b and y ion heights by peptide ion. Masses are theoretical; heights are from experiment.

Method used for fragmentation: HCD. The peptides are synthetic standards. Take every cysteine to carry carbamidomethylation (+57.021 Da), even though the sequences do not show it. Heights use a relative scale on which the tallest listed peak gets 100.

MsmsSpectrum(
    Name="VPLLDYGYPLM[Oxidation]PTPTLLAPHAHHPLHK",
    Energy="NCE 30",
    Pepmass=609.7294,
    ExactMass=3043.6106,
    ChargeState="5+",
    peaks={
    784.944: (100, "y14 2+"),
    921.472: (82, "b8"),
    537.291: (49, "y9 2+"),
    523.632: (47, "y14 3+"),
    758.408: (46, "b7"),
    629.352: (32, "y11 2+"),
    494.309: (31, "y4"),
    572.810: (30, "y10 2+"),
    685.894: (30, "y12 2+"),
    1073.575: (28, "y9"),
    736.418: (27, "y13 2+"),
    883.994: (22, "y16 2+"),
    284.172: (17, "y2"),
    1131.609: (16, "b10"),
    197.128: (14, "b2"),
    538.324: (13, "b5"),
    631.367: (12, "y5"),
    147.113: (11, "y1"),
    488.765: (11, "y8 2+"),
    768.426: (11, "y6"),
    835.468: (10, "y15 2+"),
    839.464: (10, "y7"),
    557.314: (9, "y15 3+"),
    638.677: (8, "y17 3+"),
    589.665: (7, "y16 3+"),
    1144.612: (7, "y10"),
    976.522: (6, "y8"),
    310.213: (5, "b3"),
    423.297: (5, "b4"),
    701.387: (5, "b6"),
    708.723: (5, "y19 3+"),
    1257.696: (5, "y11"),
    420.235: (4, "y7 2+"),
    957.512: (4, "y17 2+"),
    358.530: (2, "y9 3+"),
    676.372: (2, "y18 3+"),
    1278.644: (2, "b11"),
    247.658: (1, "y4 2+"),
    384.717: (1, "y6 2+"),
    397.256: (1, "y3")
}
)

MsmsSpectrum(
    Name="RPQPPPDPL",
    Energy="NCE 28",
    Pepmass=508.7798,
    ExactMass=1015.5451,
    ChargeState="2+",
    peaks={
    788.405: (100, "b7"),
    229.155: (74, "y2"),
    382.220: (13, "b3"),
    240.140: (7, "b4 2+"),
    254.161: (6, "b2"),
    635.340: (6, "y6"),
    538.287: (4, "y5"),
    288.666: (3, "b5 2+"),
    443.233: (3, "b8 2+"),
    479.272: (3, "b4"),
    394.706: (2, "b7 2+"),
    885.458: (1, "b8")
}
)

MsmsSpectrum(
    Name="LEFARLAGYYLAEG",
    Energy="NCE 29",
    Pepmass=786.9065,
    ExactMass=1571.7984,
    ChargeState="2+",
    peaks={
    1184.610: (100, "b10"),
    1021.547: (71, "b9"),
    1297.694: (41, "b11"),
    592.809: (38, "b10 2+"),
    276.119: (33, "y3"),
    205.082: (29, "y2"),
    1368.731: (29, "b12"),
    801.462: (25, "b7"),
    511.277: (24, "b9 2+"),
    243.134: (19, "b2"),
    858.483: (13, "b8"),
    617.341: (11, "b5"),
    649.351: (11, "b11 2+"),
    389.203: (9, "y4"),
    730.425: (7, "b6"),
    552.266: (6, "y5"),
    1330.679: (6, "y12"),
    390.202: (5, "b3"),
    684.869: (3, "b12 2+"),
    1183.611: (3, "y11"),
    429.745: (2, "b8 2+"),
    1112.573: (2, "y10")
}
)

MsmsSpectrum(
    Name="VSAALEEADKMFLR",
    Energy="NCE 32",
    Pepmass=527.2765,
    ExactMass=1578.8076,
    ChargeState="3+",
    peaks={
    740.877: (100, "y13 2+"),
    697.361: (82, "y12 2+"),
    661.842: (63, "y11 2+"),
    626.324: (60, "y10 2+"),
    1009.514: (39, "y8"),
    1138.556: (37, "y9"),
    187.108: (35, "b2"),
    569.782: (30, "y9 2+"),
    880.471: (30, "y7"),
    694.407: (27, "y5"),
    809.434: (25, "y6"),
    566.312: (20, "y4"),
    175.119: (16, "y1"),
    435.271: (15, "y3"),
    505.260: (15, "y8 2+"),
    1251.640: (9, "y10"),
    288.203: (7, "y2"),
    258.145: (6, "b3"),
    440.739: (5, "y7 2+"),
    329.182: (3, "b4"),
    218.139: (2, "y3 2+"),
    347.707: (2, "y5 2+"),
    405.221: (2, "y6 2+"),
    1322.677: (2, "y11")
}
)